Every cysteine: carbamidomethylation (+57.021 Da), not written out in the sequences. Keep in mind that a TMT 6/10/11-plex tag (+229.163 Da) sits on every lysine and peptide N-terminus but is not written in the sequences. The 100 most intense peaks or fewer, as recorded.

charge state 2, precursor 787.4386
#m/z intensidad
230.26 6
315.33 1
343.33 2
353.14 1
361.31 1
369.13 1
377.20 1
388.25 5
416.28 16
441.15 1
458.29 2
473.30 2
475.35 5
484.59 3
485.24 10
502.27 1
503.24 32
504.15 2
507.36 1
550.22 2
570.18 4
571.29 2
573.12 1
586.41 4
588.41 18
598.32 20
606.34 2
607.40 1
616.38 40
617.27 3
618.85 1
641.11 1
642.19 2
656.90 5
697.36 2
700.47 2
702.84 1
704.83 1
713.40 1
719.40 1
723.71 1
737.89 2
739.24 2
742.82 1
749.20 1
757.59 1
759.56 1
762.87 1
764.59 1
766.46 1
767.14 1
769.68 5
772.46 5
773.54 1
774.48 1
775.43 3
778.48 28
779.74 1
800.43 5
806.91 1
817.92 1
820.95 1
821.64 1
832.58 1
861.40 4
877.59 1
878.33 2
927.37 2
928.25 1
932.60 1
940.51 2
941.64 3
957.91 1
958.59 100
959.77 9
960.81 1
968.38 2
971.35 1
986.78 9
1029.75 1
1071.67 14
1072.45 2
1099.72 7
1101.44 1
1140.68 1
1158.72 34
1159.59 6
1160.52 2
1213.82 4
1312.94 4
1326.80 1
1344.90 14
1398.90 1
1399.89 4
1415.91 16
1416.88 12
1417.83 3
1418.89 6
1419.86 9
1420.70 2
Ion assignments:
861.40  y7
958.59  y8 +P
1071.67  y9 +I
1158.72  y10 +S
416.28  b1 +W
503.24  b2 +S
616.38  b3 +I
800.43  b5 +PS
986.78  b6 +W
1099.72  b7 +L
1213.82  b8 +N
1312.94  b9 +V
1399.89  b10 +S
343.33  y3-H2O
458.29  y4-NH3
940.51  y8-H2O
941.64  y8-NH3
485.24  b2-H2O
598.32  b3-H2O
772.46  a5
588.41  y5 or a3
778.48  parent-H2O 2+
504.15  b2 isotope
617.27  b3 isotope
959.77  y8 isotope
1159.59  y10 isotope
ID: WSIPSWLNVSR
Conf.: near certain, 99%
Modified residues: only the fixed ones | Theoretical neutral mass: 1572.8616 Da | Precursor mass error: +0.7 ppm | Matched intensity: 68% | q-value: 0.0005 | Residues the ladder does not order: none

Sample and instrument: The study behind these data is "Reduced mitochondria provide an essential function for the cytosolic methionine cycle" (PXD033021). The sample under study is from Paratrimastix pyriformis. Experimental condition: material: cells; tmt channels: differential centrifugation subcellular fractions (LOPIT). Protein digestion was performed with trypsin. Fragment spectra were generated by CID and measured on Orbitrap Fusion. Low-resolution MS/MS; allow 0.5 m/z on fragment masses.